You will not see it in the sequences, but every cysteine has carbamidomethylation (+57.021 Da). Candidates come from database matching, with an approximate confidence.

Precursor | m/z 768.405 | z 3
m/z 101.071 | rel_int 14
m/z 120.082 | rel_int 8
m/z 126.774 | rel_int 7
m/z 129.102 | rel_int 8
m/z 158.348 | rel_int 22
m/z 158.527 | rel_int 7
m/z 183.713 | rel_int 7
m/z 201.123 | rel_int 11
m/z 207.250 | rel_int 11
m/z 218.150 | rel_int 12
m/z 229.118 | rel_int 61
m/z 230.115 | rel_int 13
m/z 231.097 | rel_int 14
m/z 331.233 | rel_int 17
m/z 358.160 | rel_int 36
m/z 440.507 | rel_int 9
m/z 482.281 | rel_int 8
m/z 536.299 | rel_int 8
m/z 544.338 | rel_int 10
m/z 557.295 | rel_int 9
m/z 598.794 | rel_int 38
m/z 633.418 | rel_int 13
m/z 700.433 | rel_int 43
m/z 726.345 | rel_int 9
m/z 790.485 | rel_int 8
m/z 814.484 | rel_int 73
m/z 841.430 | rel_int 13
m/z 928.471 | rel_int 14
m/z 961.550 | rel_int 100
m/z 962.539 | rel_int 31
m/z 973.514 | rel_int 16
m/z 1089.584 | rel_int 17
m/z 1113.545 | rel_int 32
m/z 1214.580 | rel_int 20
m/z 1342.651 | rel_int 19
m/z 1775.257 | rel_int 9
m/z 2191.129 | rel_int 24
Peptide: LDEIDRVSGQTQFNGVNVLAK
Match confidence: confident
Mods: none; Molecular formula: C99H163N29O34; Explained intensity: 74%; Bond coverage: 12 of 20; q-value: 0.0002; Protein: Flagellin (fliC, P04949); Protein positions: 120-140; Organism: Escherichia coli
Interpreted peaks:
101.07  imm Q
120.08  imm F
129.10  y1-H2O
201.12  a2
218.15  y2
229.12  b2
230.12  int. QT
331.23  y3
358.16  b3
544.34  y5
598.79  b11-H2O^2+
700.43  y7
814.48  y8
841.43  b7
928.47  b8
961.55  y9
973.51  y18^2+
1089.58  y10
1113.55  b10
1214.58  b11
1342.65  b12

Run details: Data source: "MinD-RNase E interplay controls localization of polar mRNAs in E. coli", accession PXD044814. The origin of the sample is Escherichia coli. Sample conditions: strain: chi1488 (minicell-producing); material: minicells (cell poles); extract: anti-GFP pull-down of MS2-GFP-bound RNA, on-bead tryptic digest. Cleavage enzyme: trypsin. Acquisition was done on Q Exactive Plus. Multiply charged fragments may be listed at their singly charged m/z, since the data were charge-deconvoluted.